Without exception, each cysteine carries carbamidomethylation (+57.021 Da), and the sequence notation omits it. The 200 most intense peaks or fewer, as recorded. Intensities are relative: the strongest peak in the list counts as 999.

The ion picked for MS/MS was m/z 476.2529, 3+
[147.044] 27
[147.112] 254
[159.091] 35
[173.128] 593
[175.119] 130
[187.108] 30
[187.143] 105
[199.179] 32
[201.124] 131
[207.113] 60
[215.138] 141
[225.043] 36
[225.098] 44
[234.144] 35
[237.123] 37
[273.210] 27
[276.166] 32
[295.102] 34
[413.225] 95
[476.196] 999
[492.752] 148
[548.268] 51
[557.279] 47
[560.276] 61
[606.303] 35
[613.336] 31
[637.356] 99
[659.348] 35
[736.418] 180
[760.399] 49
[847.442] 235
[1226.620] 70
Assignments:
  175.119 y1 +R
  276.166 y2 +T
  413.225 y3 +H
  207.113 y3²⁺
  613.336 y5 +SI
  760.399 y6 +F
  847.442 y7 +S
  492.752 y8²⁺ +H
  557.279 y9²⁺ +E
  1226.620 y10 +L
  201.124 b2 +SL
  548.268 y9-H2O²⁺
  173.128 a2
  225.098 HS internal
Putative IDs:
#1 SLLEHSFSIHTR: confident
Modifications: none
Elemental formula: C63H99N19O19
Theoretical neutral mass: 1425.7365 Da
Error: +0.3 ppm
Intensity explained: 44%
Cleavages seen: 9 of 11
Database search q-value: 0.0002
Source protein: Uncharacterized helicase C28H8.3 (C28H8.3, Q09475)
Taxon: Caenorhabditis elegans

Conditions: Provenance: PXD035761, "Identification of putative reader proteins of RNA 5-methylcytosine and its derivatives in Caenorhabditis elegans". Sample source (organism): Caenorhabditis elegans. Sample details: material: whole worm lysate, RNA bait pulldown; time: gravid adult; medium: NGM plates with E. coli HB101. Protease used: trypsin. Data acquired on Q Exactive. Fragment m/z values are singly charged equivalents where a charge could be assigned, and as recorded otherwise.